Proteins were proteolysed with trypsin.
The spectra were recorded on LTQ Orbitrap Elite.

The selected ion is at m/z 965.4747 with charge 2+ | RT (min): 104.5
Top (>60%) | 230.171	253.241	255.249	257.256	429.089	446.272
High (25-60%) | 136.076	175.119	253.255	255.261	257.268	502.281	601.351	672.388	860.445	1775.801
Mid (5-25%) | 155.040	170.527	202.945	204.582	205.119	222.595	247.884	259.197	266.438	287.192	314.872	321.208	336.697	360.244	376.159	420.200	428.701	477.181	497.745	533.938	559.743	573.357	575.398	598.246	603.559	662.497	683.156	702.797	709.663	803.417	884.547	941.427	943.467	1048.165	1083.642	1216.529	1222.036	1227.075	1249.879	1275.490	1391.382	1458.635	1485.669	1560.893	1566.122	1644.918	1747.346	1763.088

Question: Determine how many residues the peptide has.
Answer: It contains 17 residues.

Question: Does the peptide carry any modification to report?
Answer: Yes, record a TMT 6/10/11-plex tag on the N-terminus.

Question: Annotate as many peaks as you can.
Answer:
136.076 Imm-Y
175.119 y1
230.171 cleaved tag
259.197 a1
287.192 b1
360.244 a2
446.272 y4
502.281 b4
573.357 a5
601.351 b5
672.388 b6
860.445 b8

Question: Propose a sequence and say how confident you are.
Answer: [TMT6plex]-GTGGVAMGMYNTDASIR
Match confidence: confident

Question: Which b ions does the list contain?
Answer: b1, b4, b5, b6 and b8.